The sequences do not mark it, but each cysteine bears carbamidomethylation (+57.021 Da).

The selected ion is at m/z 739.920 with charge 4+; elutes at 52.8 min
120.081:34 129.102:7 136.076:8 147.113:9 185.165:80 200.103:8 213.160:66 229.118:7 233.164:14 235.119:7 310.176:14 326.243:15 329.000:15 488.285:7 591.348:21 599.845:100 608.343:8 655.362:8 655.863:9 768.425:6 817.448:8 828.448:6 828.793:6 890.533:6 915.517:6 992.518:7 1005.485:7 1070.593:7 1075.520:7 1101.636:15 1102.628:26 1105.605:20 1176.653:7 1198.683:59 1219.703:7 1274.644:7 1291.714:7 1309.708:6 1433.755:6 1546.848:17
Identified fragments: 147.11 is y1, 310.18 is y2, 591.35 is y5, 1101.64 is y10, 1198.68 is y11, 599.85 is y11²⁺, 828.79 is y23³⁺, 213.16 is b2, 326.24 is b3, 129.10 is y1-H2O, 1309.71 is y12-NH3, 655.36 is y12-NH3²⁺, 185.17 is a2, 235.12 is int(PH), 608.34 is int(PPDAVK), 120.08 is imm F, 136.08 is imm Y, 655.86 is y12-NH3²⁺+i
Sequence: VLLFSLPHPEALLAQ(deam)QPPDAVKPAIYK, tentative or VLLFSLPHPEALLAQQ(deam)PPDAVKPAIYK, speculative or VLLFSLPHPEALLAQQPPDAVKPAIYK as its M+1 isotope, speculative
From protein: General transcription factor 3C polypeptide 2 (GTF3C2, Q8WUA4)
Protein's organism: Homo sapiens

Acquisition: The biological source of the sample is Homo sapiens. The digest was prepared with trypsin. Fragmentation mode: HCD.